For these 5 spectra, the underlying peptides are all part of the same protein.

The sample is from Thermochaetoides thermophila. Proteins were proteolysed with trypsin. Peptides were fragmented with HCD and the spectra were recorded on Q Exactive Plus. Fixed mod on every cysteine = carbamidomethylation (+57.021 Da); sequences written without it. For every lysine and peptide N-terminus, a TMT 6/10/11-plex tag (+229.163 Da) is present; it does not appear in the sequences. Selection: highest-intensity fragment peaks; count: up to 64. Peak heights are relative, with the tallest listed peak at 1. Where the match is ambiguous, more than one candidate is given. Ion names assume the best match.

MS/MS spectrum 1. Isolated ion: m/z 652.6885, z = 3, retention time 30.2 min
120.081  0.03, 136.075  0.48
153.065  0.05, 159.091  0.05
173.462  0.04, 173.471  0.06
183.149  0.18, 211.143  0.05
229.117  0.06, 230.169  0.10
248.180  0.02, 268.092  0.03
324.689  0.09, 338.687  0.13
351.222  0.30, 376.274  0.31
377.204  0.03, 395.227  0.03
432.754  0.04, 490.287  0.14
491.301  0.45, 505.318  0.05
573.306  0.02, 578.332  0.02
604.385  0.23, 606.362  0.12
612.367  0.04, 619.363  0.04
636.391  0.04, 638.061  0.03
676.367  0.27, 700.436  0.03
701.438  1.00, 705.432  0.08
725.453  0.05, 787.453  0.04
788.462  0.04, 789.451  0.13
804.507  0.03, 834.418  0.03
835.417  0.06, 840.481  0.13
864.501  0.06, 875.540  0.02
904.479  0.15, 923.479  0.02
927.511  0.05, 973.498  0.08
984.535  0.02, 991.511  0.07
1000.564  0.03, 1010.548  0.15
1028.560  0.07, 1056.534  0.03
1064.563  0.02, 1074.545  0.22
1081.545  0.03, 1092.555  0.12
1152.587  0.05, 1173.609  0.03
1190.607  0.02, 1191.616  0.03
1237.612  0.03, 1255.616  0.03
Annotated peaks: 136.075 (imm. Y); 159.091 (imm. W); 183.149 (int. PI-CO); 211.143 (int. PI); 229.117 (int. LD); 230.169 (cleaved tag); 351.222 (y4^2); 376.274 (y1); 377.204 (b1); 432.754 (y5^2); 490.287 (b2); 491.301 (y2); 604.385 (y3); 612.367 (b3-CH4SO); 676.367 (b3); 701.438 (y4); 725.453 (b4-CH4SO); 789.451 (b4); 840.481 (b5-CH4SO); 864.501 (y5); 904.479 (b5); 927.511 (b6-CH4SO); 973.498 (b6-H2O); 991.511 (b6); 1028.560 (b7-CH4SO); 1064.563 (a7); 1074.545 (b7-H2O); 1092.555 (b7); 1191.616 (b8-CH4SO); 1237.612 (b8-H2O); 1255.616 (b8)
Best match: M(ox)LWLDSTYPIDK - very high, 99%

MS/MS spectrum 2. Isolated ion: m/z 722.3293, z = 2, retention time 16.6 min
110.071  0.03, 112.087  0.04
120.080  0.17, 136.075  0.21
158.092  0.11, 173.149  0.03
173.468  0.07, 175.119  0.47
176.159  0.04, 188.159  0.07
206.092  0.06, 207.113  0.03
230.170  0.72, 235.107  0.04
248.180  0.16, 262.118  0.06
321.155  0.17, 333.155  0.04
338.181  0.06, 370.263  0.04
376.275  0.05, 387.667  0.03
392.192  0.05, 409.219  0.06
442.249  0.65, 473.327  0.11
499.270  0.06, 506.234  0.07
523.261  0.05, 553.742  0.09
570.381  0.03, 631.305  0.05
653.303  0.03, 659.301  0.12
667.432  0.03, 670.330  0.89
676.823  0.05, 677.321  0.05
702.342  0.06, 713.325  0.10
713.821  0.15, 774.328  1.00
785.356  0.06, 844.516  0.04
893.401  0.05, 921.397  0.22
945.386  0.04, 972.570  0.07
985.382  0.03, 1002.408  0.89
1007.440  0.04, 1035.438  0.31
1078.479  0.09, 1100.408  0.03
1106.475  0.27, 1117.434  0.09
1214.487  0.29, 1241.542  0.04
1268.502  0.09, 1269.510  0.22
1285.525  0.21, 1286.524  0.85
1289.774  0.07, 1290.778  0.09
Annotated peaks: 112.087 (imm. R-NH3); 120.080 (imm. F); 136.075 (imm. Y); 158.092 (y1-NH3); 175.119 (y1); 207.113 (int. AY-CO); 230.170 (cleaved tag); 235.107 (int. AY); 262.118 (int. FN); 321.155 (y2-NH3); 333.155 (int. FNA); 338.181 (y2); 392.192 (y3-NH3); 409.219 (y3); 442.249 (b2); 499.270 (b3); 506.234 (y4-NH3); 523.261 (y4); 631.305 (a4); 653.303 (y5-NH3); 659.301 (b4); 670.330 (y5); 713.325 (precursor-H2O^2); 713.821 (precursor-NH3^2); 774.328 (b5); 785.356 (y6); 893.401 (a6); 921.397 (b6); 945.386 (y7); 985.382 (y8-NH3); 1002.408 (y8); 1007.440 (a7); 1035.438 (b7); 1078.479 (a8); 1100.408 (y9-NH3); 1106.475 (b8); 1117.434 (y9)
Best match: PDGCDFNAYR - very high, 99%

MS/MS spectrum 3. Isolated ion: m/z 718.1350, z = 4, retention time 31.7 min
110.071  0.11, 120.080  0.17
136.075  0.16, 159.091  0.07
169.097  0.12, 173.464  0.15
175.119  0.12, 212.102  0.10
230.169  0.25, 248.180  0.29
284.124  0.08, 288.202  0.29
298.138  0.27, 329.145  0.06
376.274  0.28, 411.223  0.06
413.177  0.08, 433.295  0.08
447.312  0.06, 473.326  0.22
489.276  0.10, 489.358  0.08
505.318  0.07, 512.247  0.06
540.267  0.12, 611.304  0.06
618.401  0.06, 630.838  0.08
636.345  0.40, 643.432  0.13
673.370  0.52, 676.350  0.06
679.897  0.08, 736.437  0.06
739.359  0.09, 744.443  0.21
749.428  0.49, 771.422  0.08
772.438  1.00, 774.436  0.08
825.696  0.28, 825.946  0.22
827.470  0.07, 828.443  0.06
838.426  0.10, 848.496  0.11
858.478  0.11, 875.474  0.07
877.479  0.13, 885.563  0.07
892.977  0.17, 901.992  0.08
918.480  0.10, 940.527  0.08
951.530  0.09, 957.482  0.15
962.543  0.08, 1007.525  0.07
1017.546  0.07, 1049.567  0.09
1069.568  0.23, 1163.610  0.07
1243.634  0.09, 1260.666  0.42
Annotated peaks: 120.080 (imm. F); 169.097 (int. PA); 175.119 (y1); 212.102 (int. PN); 230.169 (cleaved tag); 288.202 (y2); 298.138 (int. PAE); 329.145 (int. EAQ); 411.223 (int. PAEI); 413.177 (int. PNSN); 489.276 (y4); 512.247 (int. PNSNV); 540.267 (int. PAEIE); 611.304 (int. PAEIEA); 630.838 (y11^2); 636.345 (y5); 673.370 (b5); 744.443 (a6); 749.428 (y6); 772.438 (b6); 848.496 (y7); 940.527 (b8); 962.543 (y8); 1049.567 (y9); 1069.568 (b9); 1163.610 (y10); 1243.634 (y11-NH3); 1260.666 (y11)
Best match: PTTSGVPAEIEAQVPNSNVIFSNIR - very high, 99%

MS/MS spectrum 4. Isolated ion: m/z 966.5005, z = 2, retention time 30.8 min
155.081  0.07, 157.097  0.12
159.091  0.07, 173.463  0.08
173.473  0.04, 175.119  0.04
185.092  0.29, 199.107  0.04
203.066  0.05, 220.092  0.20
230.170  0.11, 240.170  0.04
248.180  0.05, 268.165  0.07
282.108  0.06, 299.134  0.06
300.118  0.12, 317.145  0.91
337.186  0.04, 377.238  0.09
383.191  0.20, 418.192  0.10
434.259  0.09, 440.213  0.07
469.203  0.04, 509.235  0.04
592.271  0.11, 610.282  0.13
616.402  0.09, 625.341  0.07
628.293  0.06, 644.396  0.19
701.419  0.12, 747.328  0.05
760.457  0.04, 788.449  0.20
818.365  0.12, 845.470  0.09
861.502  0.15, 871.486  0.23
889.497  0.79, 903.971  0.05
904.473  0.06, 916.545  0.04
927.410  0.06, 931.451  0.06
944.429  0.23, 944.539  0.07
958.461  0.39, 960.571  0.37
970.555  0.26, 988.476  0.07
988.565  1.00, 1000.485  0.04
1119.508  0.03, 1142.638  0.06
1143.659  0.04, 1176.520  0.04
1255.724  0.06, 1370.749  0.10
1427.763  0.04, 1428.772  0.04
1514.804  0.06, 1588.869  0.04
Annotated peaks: 155.081 (int. GP); 157.097 (int. PS-CO); 185.092 (int. PS); 199.107 (int. TP); 203.066 (y2-NH3); 220.092 (y2); 230.170 (cleaved tag); 268.165 (int. GPI); 299.134 (y3-H2O); 300.118 (y3-NH3); 317.145 (y3); 377.238 (b1); 383.191 (int. PGLD); 418.192 (y4); 434.259 (b2); 440.213 (int. PGLDG); 616.402 (a4); 644.396 (b4); 701.419 (b5); 760.457 (a6); 788.449 (b6); 861.502 (a7); 871.486 (b7-H2O); 889.497 (b7); 927.410 (y10-NH3); 944.429 (y10); 960.571 (a8); 970.555 (b8-H2O); 988.565 (b8); 1142.638 (b10); 1255.724 (b11); 1370.749 (b12); 1427.763 (b13); 1428.772 (b13+i); 1514.804 (b14)
Best match: FGPIGSTVPGLDGSTPSN - very high, 99%

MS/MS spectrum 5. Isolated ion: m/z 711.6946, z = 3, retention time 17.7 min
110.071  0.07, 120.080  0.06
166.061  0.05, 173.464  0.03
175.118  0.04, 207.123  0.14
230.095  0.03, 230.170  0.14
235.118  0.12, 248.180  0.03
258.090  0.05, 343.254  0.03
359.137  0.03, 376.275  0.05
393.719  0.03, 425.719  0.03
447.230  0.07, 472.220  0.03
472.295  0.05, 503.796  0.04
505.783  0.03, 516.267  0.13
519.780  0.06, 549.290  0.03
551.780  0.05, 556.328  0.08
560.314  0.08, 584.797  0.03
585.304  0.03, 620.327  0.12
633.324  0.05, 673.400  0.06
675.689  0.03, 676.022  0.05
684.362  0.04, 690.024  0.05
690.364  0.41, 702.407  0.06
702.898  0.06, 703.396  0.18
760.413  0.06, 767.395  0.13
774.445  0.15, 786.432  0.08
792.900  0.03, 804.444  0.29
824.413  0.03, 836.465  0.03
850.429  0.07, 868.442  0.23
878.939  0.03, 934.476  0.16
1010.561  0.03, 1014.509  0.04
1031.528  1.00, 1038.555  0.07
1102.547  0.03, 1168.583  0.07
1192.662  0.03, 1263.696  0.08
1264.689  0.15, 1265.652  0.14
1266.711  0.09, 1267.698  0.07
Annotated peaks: 110.071 (imm. H); 120.080 (imm. F); 175.118 (y1); 207.123 (int. PH-CO); 230.095 (int. PC-CO); 230.170 (cleaved tag); 235.118 (int. PH); 258.090 (int. PC); 359.137 (int. PCT); 447.230 (y4); 472.220 (int. PCTI); 516.267 (y9^2); 549.290 (b3); 551.780 (b8^2); 556.328 (b4-CH4SO); 560.314 (y5); 584.797 (y10^2); 585.304 (int. PCTII); 620.327 (b4); 633.324 (y11^2); 673.400 (y6); 690.364 (precursor-CH4SO^3); 703.396 (b5-CH4SO); 767.395 (b5); 774.445 (y7); 792.900 (y14^2); 804.444 (b6-CH4SO); 850.429 (b6-H2O); 868.442 (b6); 878.939 (y16^2); 934.476 (y8); 1014.509 (y9-NH3); 1031.528 (y9); 1038.555 (b8-CH4SO); 1102.547 (b8); 1168.583 (y10)
Best match: M(ox)ATAFTPHPCTIIGQSR - very high, 99%

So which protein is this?
Glucanase (CTHT_0031000, G0S477, Chaetomium thermophilum).

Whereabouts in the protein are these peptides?
MATAFTPHPCTIIGQSR (240-256), PDGCDFNAYR (277-286), MLWLDSTYPIDK (397-408), PTTSGVPAEIEAQVPNSNVIFSNIR (420-444), FGPIGSTVPGLDGSTPSN (445-462).

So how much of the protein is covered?
A total of 82 of 530 residues (15%).